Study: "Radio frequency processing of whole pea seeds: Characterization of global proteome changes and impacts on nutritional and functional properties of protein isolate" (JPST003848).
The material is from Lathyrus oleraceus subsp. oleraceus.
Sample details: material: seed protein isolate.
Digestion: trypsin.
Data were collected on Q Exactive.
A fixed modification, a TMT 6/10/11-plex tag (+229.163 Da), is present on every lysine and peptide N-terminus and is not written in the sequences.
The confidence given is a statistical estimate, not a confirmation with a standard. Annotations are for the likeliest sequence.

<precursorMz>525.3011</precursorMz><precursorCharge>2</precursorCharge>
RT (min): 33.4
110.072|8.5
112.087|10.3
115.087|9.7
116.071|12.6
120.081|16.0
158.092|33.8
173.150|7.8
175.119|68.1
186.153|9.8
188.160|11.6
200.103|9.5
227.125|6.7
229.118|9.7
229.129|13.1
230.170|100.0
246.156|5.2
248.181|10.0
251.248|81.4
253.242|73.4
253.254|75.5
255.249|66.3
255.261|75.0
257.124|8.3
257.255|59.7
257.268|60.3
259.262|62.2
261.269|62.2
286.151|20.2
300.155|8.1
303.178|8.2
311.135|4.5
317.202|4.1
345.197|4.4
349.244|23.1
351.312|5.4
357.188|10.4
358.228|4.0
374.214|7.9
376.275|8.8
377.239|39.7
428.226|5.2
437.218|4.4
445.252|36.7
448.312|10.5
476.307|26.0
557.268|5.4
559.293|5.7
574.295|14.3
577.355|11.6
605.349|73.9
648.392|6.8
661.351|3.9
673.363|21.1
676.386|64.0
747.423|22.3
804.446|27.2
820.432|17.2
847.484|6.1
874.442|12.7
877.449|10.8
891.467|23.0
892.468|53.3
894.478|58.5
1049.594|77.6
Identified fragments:
  230.170 intact tag
  1049.594 prec
  605.349 b3
  175.119 y1
  676.386 b4
  377.239 b1
  445.252 y5
  158.092 y1-17
  804.446 b6
  476.307 b2
  349.244 a1
  747.423 b5
  673.363 y7
  286.151 y3-17
  120.081 immonium F
  574.295 y6
  229.129 y2-17
  577.355 a3
  448.312 a2
  357.188 y4-17
  112.087 immonium R-17
  200.103 int(AAG)
  303.178 y3
  300.155 int(VEA)
  374.214 y4
  648.392 a4
  557.268 y6-17
  246.156 y2
  428.226 y5-17
Top hit: FVEAAGAR
Match confidence: 0.99
Modified residues: only the fixed ones
Explained intensity: 45%
Bond coverage: 7 of 7
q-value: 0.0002
Source protein: folate gamma-glutamyl hydrolase (KIW84_056597, A0A9D4X0Z7)
Protein positions: 80-87
Residues the ladder does not order: none